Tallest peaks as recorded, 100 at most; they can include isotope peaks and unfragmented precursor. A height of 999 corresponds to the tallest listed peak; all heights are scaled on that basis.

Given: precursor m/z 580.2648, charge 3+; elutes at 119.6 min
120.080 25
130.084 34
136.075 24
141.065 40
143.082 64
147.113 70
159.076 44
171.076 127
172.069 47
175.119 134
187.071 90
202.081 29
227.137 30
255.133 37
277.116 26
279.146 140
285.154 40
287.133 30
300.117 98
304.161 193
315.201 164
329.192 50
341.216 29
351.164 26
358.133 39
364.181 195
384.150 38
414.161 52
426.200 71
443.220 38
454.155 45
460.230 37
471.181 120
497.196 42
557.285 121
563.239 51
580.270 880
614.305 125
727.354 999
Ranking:
  GENGLP[+15.9949]GENGAP[+15.9949]GPMGPR, 35%
  something else, 65%
Observed mass: 1737.773 Da
Peak annotations: 143.08 is internal P[+15.9949]G-CO, 159.08 is a2, 171.08 is internal P[+15.9949]G, 175.12 is y1, 187.07 is b2, 227.14 is internal LP[+15.9949], 279.15 is y5 2+, 285.15 is internal NGL, 300.12 is internal P[+15.9949]GE, 329.19 is y3, 358.13 is b4, 364.18 is y7 2+, 414.16 is internal P[+15.9949]GEN, 460.23 is y4, 471.18 is internal P[+15.9949]GENG, 557.29 is y5, 614.31 is y6, 727.35 is y7

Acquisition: Source organism: Homo sapiens. Protein digestion was performed with trypsin. Mass spectrometer: Q Exactive.